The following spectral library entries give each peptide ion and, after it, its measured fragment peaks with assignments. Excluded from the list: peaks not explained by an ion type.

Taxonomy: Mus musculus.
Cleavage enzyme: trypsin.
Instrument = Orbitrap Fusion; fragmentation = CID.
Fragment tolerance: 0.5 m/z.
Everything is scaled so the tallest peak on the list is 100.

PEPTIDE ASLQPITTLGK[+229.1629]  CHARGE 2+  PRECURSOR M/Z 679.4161
254.33[10.5] (b3-H2O)
272.26[4.1] (b3)
376.43[16.0] (y1)
377.41[2.8] (y1 iso1)
382.31[4.9] (b4-H2O)
400.35[28.6] (b4)
401.41[2.7] (b4 iso1)
433.48[69.6] (y2)
434.39[10.1] (y2 iso1)
480.07[25.7] (y7²⁺ or b5-NH3)
544.15[14.6] (y8²⁺)
546.43[17.6] (y3)
547.31[4.4] (y3 iso1)
600.39[9.5] (y9²⁺)
610.38[13.0] (b6)
611.35[4.0] (b6 iso1)
647.36[39.4] (y4)
670.61[29.4] (parent-H2O²⁺)
693.42[4.5] (b7-H2O)
711.41[8.3] (b7)
712.44[2.3] (b7 iso1)
748.47[22.9] (y5)
749.48[6.6] (y5 iso1)
794.44[3.3] (b8-H2O)
812.48[8.9] (b8)
813.47[2.3] (b8 iso1)
907.50[10.7] (b9-H2O)
925.45[23.2] (b9)
926.46[10.5] (b9 iso1)
940.65[4.6] (y7-H2O)
958.52[100.0] (y7)
959.58[40.5] (y7 iso1)
964.52[3.5] (b10-H2O)
Certainty: 0.99

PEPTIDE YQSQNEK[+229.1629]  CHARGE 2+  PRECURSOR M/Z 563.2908
275.33[12.3] (b2-NH3)
292.25[37.9] (b2)
376.34[28.7] (y1)
377.26[6.7] (y1 iso1)
379.37[6.5] (b3)
417.97[11.4] (y5²⁺)
505.44[10.0] (y2)
506.29[2.1] (y2 iso1)
554.10[100.0] (parent-H2O²⁺)
619.57[25.3] (y3)
747.44[5.5] (y4)
748.31[3.2] (y4 iso1)
834.44[75.3] (y5)
835.49[26.1] (y5 iso1)
Certainty: 0.99

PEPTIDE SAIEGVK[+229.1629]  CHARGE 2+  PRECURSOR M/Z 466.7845
272.35[10.5] (b3)
376.41[100.0] (y1)
377.45[18.2] (y1 iso1)
388.05[37.6] (y5²⁺)
401.39[31.6] (b4)
402.44[5.9] (b4 iso1)
458.06[63.0] (parent-H2O²⁺)
475.49[18.7] (y2)
476.57[4.3] (y2 iso1)
532.42[71.3] (y3)
533.40[21.9] (y3 iso1)
539.37[10.3] (b6-H2O)
540.35[2.8] (b6-H2O iso1)
557.37[49.6] (b6)
558.47[12.7] (b6 iso1)
661.51[27.6] (y4)
662.48[7.2] (y4 iso1)
Certainty: 0.98

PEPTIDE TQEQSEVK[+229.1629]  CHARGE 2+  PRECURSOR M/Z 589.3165
230.21[11.6] (b2)
376.29[64.3] (y1)
377.34[22.2] (y1 iso1)
475.42[30.8] (y2)
476.61[4.6] (y2 iso1)
487.26[6.9] (b4)
574.37[22.1] (b5)
580.14[100.0] (parent-H2O²⁺)
604.39[5.9] (y3)
703.24[9.2] (b6)
Certainty: 0.99